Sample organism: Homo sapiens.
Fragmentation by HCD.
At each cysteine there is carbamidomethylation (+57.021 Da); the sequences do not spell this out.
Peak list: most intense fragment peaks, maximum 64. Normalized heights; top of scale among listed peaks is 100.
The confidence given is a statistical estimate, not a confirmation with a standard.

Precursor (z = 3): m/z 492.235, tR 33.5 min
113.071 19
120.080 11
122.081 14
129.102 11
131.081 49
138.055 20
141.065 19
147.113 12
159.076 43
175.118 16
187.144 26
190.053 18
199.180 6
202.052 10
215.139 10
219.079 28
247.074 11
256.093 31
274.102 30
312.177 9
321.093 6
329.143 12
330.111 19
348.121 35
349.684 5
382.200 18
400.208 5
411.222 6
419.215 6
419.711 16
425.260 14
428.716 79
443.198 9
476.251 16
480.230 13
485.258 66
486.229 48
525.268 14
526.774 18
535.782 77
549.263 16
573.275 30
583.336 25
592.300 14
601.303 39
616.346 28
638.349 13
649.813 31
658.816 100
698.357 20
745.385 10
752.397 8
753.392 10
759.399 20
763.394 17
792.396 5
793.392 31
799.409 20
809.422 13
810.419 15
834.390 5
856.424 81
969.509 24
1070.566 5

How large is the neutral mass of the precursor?
Taking the proton mass 1.00728 off the m/z and then multiplying by 3 gives 1473.683 Da.

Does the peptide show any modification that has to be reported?
None.

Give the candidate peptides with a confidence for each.
GTDMTIGTDSALHR
Confidence in the match: near certain, 99%

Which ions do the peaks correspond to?
y1+: 175.12
y2+: 312.18
y3+: 425.26
y5+: 583.34
y6+: 698.36
y6++: 349.68
y7+: 799.41
y7++: 400.21
y8+: 856.42
y8++: 428.72
y9+: 969.51
y9++: 485.26
y10+: 1070.57
y10++: 535.78
y11++: 601.30
y12++: 658.82
b2+: 159.08
b3+: 274.10
y8-H2O++: 419.71
y9-H2O++: 476.25
y10-H2O++: 526.77
y11-H2O++: 592.30
y12-H2O++: 649.81
b2-H2O+: 141.07
b3-H2O+: 256.09
a2+: 131.08
p-H2O+++: 486.23
internal TI-CO: 187.14
internal TI: 215.14
internal DM-CO: 219.08
internal DM: 247.07
internal TDM-H2O: 330.11
internal TDM: 348.12

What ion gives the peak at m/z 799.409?
The ion y7+ accounts for m/z 799.409: the last 7 residues (TDSALHR), charge 1+.